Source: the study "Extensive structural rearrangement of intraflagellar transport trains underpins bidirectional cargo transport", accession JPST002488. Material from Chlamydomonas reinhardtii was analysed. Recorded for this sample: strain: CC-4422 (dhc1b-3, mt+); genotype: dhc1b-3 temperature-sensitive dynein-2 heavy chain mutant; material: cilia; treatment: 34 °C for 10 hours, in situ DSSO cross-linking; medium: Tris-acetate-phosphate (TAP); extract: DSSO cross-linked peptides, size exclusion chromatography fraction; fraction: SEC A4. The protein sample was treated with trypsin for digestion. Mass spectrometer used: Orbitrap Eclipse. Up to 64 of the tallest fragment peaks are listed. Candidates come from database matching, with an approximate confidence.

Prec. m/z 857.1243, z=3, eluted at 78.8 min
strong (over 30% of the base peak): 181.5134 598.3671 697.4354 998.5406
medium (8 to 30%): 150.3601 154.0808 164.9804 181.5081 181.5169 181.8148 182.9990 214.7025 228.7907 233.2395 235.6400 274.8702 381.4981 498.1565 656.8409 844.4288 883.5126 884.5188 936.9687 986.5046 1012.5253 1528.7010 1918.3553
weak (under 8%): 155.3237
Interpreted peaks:
  598.3671 y(6)
  697.4354 y(7) +V
  883.5126 y(8) +W
  998.5406 y(9) +D
  1012.5253 b(10)
  936.9687 b(17)(2+)
  986.5046 b(18)(2+) +V
  884.5188 y(8) M+1
Peptide matches: {"LLTRPDMGGALGEFLDWVPAALAR": 0.60}
Observed mass: 2568.351 Da